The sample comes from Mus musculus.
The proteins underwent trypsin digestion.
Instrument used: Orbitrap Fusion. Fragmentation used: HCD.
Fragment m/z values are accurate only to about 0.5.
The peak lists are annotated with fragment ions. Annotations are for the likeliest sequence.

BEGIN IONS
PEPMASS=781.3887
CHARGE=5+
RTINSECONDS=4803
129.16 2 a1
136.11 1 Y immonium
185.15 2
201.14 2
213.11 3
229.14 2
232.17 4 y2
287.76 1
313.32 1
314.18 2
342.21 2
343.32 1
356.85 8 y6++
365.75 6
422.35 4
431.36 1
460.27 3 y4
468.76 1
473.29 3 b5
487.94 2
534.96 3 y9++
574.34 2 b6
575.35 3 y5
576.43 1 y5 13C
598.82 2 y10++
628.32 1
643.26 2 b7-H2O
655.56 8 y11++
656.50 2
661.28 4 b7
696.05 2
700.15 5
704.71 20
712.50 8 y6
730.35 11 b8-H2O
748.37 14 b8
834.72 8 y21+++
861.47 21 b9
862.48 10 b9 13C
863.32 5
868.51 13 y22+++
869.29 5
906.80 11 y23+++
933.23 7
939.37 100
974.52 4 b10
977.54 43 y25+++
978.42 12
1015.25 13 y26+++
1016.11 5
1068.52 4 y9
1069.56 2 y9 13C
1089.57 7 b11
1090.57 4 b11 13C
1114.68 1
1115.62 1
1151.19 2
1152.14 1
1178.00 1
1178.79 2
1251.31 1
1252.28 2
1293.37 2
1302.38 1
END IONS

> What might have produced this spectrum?
RGSGDTSSLIDPDTSLSELRDIYDLKDQIHDVEGR, probability 99%

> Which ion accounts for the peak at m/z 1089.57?
It is b11 at m/z 1089.57: the first 11 residues (RGSGDTSSLID), charge 1+.

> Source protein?
Leucine-rich repeat flightless-interacting protein 2 (Lrrfip2, A0A668KLE1), residues 327 to 361.

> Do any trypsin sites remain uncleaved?
3 in total, after R1, R20 and K26.